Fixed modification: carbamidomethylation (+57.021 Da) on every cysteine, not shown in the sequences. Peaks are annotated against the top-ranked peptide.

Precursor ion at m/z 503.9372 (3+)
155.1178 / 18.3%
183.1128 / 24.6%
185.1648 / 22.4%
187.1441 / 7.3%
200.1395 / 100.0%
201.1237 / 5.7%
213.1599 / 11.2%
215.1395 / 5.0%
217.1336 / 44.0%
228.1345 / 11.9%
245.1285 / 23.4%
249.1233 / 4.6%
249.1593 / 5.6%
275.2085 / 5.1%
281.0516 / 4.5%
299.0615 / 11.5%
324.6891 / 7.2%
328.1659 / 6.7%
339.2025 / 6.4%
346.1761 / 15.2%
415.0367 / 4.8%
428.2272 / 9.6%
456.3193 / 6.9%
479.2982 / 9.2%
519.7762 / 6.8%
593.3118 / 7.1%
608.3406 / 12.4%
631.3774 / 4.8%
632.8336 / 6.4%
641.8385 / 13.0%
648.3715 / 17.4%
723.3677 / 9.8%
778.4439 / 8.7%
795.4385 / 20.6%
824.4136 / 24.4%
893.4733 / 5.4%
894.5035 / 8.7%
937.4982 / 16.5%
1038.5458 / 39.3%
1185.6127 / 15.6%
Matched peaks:
| m/z | ion |
|---|---|
| 275.2085 | y2 +KK |
| 479.2982 | y4 +GF |
| 608.3406 | y5 +E |
| 723.3677 | y6 +D |
| 824.4136 | y7 +T |
| 937.4982 | y8 +L |
| 1038.5458 | y9 +T |
| 519.7762 | y9++ |
| 1185.6127 | y10 +F |
| 593.3118 | y10++ |
| 641.8385 | y11++ +P |
| 428.2272 | y11+++ |
| 228.1345 | b2 +NL |
| 632.8336 | y11-H2O++ |
| 200.1395 | a2 |
| 187.1441 | internal-TL-CO |
| 215.1395 | internal-TL |
| 217.1336 | internal-PF-CO |
| 245.1285 | internal-PF |
| 249.1233 | internal-FT |
| 328.1659 | internal-PFT-H2O |
| 346.1761 | internal-PFT |
Top candidate: NLPFTLTDEGFKK (high)
Theoretical neutral mass: 1508.7875 Da; Explained intensity: 67%; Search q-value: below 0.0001; Protein match: Enhancer binding protein-1 (EHI_121780, C4M5C4); Residues: 220-232; Taxon: Entamoeba histolytica; Precursor neutral mass: 1508.790 Da; Residues the ladder does not order: N1-L2, G10-F11

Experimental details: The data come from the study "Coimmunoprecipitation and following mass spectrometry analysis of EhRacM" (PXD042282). Organism(s): Entamoeba histolytica HM-1:IMSS. Sample details: strain: HM-1:IMSS; material: trophozoites; genotype: HA-EhRacM overexpression; treatment: DSP crosslinking; medium: BIS medium; extract: anti-HA co-immunoprecipitation eluate. Cleaved with trypsin. Instrument used: Orbitrap Fusion Lumos.